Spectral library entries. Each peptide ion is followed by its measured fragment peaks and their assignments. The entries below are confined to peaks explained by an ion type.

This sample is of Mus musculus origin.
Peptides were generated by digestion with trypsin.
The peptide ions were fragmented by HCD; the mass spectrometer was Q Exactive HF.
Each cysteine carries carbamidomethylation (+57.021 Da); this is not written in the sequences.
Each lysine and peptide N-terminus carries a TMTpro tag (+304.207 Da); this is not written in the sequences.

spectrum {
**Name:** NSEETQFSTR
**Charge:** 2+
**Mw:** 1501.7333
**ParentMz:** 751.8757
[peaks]
175.119   100 y1, 305.215   78 intact tag, 739.374   56 y6, 764.377   36 b4, 868.417   36 y7, 635.333   34 b3, 158.093   32 y1-NH3, 120.081   23 Imm-F, 993.483   23 b6, 1084.492   23 y9
419.258   22 b1, 506.290   19 b2, 363.199   19 y3, 157.109   17 y1-H2O, 865.423   16 b5, 259.140   15 y2-NH3, 510.267   14 y4, 493.241   13 y4-NH3, 638.326   13 y5, 276.167   12 y2
997.458   12 y8
}
Assignment confidence: 99%

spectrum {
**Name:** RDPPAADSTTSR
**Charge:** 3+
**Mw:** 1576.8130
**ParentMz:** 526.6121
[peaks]
288.675   100 b2++, 551.279   84 y5, 1002.485   76 y10, 559.316   52 b2-NH3, 175.119   50 y1, 231.161   34 b1++, 158.092   20 y1-NH3, 737.343   18 y7, 514.278   18 b7++, 905.433   17 y9
808.382   17 y8, 452.214   16 int PPAAD, 666.306   14 y6, 984.475   13 y10-H2O, 576.342   13 b2, 656.369   11 b3-NH3, 501.746   10 y10++, 533.268   10 y5-H2O, 305.214   9 intact tag, 557.794   7 b8++
355.161   7 int PAAD, 262.151   7 y2, 346.172   7 y3-NH3, 245.124   7 y2-NH3, 157.108   7 y1-H2O, 141.102   6 int PA-CO, 169.097   6 int PA, 464.246   6 y4, 266.150   6 int PPA, 363.199   5 y3
337.187   5 int PPAA, 461.316   5 b1, 240.134   4 int PAA, 599.314   4 b9-H2O++
}
Assignment confidence: 99%

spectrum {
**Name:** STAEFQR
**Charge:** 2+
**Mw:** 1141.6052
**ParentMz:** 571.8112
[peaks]
175.119   100 y1, 693.375   92 b4, 450.246   75 y3, 120.081   67 Imm-F, 564.332   38 b3, 276.135   27 int FQ, 493.294   24 b2, 286.151   22 y2-NH3, 158.093   20 y1-NH3, 840.443   19 b5
665.380   17 a4, 392.247   17 b1, 302.135   13 int TAE, 303.178   13 y2, 433.220   13 y3-NH3, 650.326   12 y5, 751.375   11 y6, 305.215   11 intact tag, 475.284   10 b2-H2O, 536.336   10 a3
201.087   9 int AE, 546.321   8 b3-H2O, 157.109   8 y1-H2O, 812.448   8 a5, 173.092   7 int TA, 579.289   6 y4, 348.156   5 int AEF
}
Assignment confidence: 99%

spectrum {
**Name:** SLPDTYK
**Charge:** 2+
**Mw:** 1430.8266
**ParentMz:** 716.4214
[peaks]
392.246   100 b1, 451.320   53 y1, 505.331   44 b2, 927.512   37 y5, 305.215   27 intact tag, 477.336   20 a2, 614.384   17 y2, 364.252   16 a1, 487.320   14 b2-H2O, 314.135   8 int PDT
818.457   7 b5, 830.458   7 y4, 1040.594   6 y6, 909.500   5 y5-H2O, 213.088   4 int PD, 981.523   4 b6, 953.527   4 a6, 296.125   3 int PDT-H2O, 136.076   3 Imm-Y
}
Assignment confidence: 90%

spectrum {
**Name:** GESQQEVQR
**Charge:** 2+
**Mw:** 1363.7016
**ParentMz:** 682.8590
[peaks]
175.119   100 y1, 402.246   51 y3, 874.439   47 y7, 491.279   37 b2, 963.471   32 b6, 706.369   30 b4, 286.151   21 y2-NH3, 578.311   19 b3, 305.215   18 intact tag, 362.236   17 b1
834.428   16 b5, 303.178   16 y2, 158.093   15 y1-NH3, 385.220   9 y3-NH3, 357.177   9 int QEV, 787.406   8 y6, 531.289   8 y4, 560.301   8 b3-H2O, 157.108   7 y1-H2O, 473.201   7 int ESQQ
463.284   7 a2, 1062.540   7 b7, 659.347   7 y5, 678.375   6 a4
}
Assignment confidence: 99%

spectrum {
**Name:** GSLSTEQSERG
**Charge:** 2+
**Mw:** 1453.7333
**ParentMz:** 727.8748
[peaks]
576.274   100 y5, 232.141   69 y2, 449.268   38 b2, 215.114   34 y2-NH3, 649.384   32 b4, 305.215   31 intact tag, 562.354   28 b3, 879.475   24 b6, 893.396   22 y8, 448.215   22 y4
558.265   21 y5-H2O, 732.421   21 b5-H2O, 362.236   20 b1, 750.432   18 b5, 361.183   16 y3, 1093.511   15 y10, 559.248   15 y5-NH3, 631.376   15 b4-H2O, 534.357   14 a3, 806.365   14 y7
1006.486   13 y9, 705.317   12 y6, 421.273   10 a2
}
Assignment confidence: 99%